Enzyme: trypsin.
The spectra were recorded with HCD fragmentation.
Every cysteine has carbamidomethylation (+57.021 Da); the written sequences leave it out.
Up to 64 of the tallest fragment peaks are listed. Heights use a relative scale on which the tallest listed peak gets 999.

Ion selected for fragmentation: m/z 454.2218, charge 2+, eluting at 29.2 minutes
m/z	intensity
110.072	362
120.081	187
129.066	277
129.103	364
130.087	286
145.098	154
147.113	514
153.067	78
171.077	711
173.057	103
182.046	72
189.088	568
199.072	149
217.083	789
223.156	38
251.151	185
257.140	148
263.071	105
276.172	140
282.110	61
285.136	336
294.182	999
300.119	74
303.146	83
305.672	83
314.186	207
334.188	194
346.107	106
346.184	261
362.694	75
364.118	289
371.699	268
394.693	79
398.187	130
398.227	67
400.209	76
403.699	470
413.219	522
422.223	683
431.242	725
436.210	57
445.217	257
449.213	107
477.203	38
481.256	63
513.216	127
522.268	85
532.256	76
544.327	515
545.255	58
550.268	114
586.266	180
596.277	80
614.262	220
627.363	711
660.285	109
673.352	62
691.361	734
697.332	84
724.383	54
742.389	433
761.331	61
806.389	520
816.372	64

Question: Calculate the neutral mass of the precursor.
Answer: Take the m/z, subtract 1.00728, multiply what remains by 2, and you get 906.429 Da.

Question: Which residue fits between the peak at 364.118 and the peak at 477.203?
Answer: The peaks are 113.085 apart, matching leucine or isoleucine (L/I) with residue mass 113.084.

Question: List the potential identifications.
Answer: TDM[Oxidation]LHFK (firm, 99%)

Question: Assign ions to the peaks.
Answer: 294.182 -> y2+; 217.083 -> b2+; 691.361 -> y5+; 431.242 -> y3+; 627.363 -> y5-CH4SO+; 422.223 -> precursor-CH4SO++; 189.088 -> a2+; 806.389 -> y6+; 544.327 -> y4+; 147.113 -> y1+; 403.699 -> y6++; 742.389 -> y6-CH4SO+; 129.103 -> y1-H2O+; 110.072 -> Imm-H; 285.136 -> internal HF; 364.118 -> b3+; 130.087 -> y1-NH3+; 371.699 -> y6-CH4SO++; 346.184 -> y5++; 445.217 -> precursor-H2O++; 614.262 -> b5+; 314.186 -> y5-CH4SO++; 120.081 -> Imm-F; 251.151 -> internal LH; 586.266 -> a5+; 199.072 -> b2-H2O+; 257.140 -> internal HF-CO; 276.172 -> y2-H2O+; 398.187 -> internal M[Oxidation]LH; 513.216 -> internal DM[Oxidation]LH; 346.107 -> b3-H2O+; 263.071 -> internal DM[Oxidation]; 697.332 -> b6-CH4SO+; 394.693 -> y6-H2O++; 300.119 -> b3-CH4SO+; 761.331 -> b6+; 545.255 -> internal M[Oxidation]LHF; 223.156 -> internal LH-CO; 477.203 -> b4+

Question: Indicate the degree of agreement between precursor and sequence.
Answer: Expected m/z 454.2207; deviation +2.3 ppm.